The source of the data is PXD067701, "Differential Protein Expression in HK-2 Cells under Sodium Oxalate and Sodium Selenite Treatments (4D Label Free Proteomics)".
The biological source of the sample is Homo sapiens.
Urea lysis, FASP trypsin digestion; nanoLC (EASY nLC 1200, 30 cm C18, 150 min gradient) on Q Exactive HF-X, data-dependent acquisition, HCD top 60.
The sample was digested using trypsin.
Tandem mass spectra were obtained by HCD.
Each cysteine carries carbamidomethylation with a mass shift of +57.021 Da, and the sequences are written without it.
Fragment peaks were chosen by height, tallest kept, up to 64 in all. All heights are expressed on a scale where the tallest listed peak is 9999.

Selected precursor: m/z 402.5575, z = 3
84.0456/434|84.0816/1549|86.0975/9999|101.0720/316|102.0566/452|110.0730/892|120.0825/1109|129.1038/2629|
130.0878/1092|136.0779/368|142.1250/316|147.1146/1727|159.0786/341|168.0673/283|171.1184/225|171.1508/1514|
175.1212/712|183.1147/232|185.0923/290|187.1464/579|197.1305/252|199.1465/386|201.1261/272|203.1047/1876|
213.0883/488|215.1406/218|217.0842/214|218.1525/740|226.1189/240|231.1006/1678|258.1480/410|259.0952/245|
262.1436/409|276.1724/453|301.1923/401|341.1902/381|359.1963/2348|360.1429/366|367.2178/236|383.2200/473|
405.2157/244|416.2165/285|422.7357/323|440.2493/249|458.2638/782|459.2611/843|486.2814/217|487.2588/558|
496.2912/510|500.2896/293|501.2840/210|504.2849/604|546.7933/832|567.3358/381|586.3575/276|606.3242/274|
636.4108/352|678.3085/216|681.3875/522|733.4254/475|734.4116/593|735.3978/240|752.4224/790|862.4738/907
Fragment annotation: 147.1146 [y1 +K], 262.1436 [y2 +D], 359.1963 [y3 +P], 458.2638 [y4 +V], 586.3575 [y5 +K], 733.4254 [y6 +F], 367.2178 [y6^2+], 862.4738 [y7 +E], 546.7933 [y9^2+ +TE], 215.1406 [b2 +IT], 129.1038 [y1-H2O], 130.0878 [y1-NH3], 341.1902 [y3-H2O], 440.2493 [y4-H2O], 422.7357 [y7-H2O^2+], 487.2588 [y8-H2O^2+], 197.1305 [b2-H2O], 187.1464 [a2], 185.0923 [PD-CO internal], 203.1047 [TE-CO internal], 213.0883 [PD internal], 231.1006 [TE internal], 259.0952 [EE internal], 276.1724 [FK internal], 360.1429 [TEE internal], 405.2157 [EFK internal], 504.2849 [EFKV internal], 84.0456 [imm. E-H2O], 84.0816 [imm. K-NH3], 86.0975 [imm. L/I], 102.0566 [imm. E], 120.0825 [imm. F]
Likeliest peptide: ITEEFKVPDK (prob. 0.99)
Chemical formula: C55H88N12O18 | Monoisotopic mass: 1204.6340 Da | Precursor mass error: +13.8 ppm | Cleavages seen: 9 of 9 | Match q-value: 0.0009 | Source protein: Far upstream element-binding protein 3 (FUBP3, Q96I24) | Position in protein: 78-87 | Taxon: Homo sapiens | Order not fixed by the main ion series: none